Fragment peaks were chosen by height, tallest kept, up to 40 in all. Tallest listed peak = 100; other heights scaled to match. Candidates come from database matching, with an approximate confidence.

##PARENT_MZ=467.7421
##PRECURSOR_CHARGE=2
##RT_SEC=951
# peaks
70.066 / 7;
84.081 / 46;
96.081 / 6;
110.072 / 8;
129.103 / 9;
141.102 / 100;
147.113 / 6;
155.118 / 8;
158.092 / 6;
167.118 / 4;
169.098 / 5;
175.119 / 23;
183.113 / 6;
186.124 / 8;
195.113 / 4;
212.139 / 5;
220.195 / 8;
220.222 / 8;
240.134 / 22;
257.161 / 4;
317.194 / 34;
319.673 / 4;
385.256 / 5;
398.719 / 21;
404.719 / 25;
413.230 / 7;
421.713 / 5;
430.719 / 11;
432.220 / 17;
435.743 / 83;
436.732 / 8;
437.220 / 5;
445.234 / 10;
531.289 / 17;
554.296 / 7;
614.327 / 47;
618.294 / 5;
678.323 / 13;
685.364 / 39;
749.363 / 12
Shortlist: {"K[Carbamidomethyl]AM[Oxidation]VDAAR": 0.75, "[Carbamidomethyl]-KAM[Oxidation]VDAAR": 0.15}
Fragment ions (best match):
* 158.092 = y1-17
* 175.119 = y1
* 240.134 = b2-17
* 257.161 = b2
* 317.194 = y3
* 432.220 = y4
* 435.743 = p-64(2+)
* 531.289 = y5
* 554.296 = b5-64
* 614.327 = y6-64
* 618.294 = b5
* 678.323 = y6
* 685.364 = y7-64
* 749.363 = y7

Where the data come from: Organism(s): Drosophila melanogaster. Recorded for this sample: material: flight muscle. Digestion enzyme: trypsin. These are HCD spectra acquired on Q Exactive HF.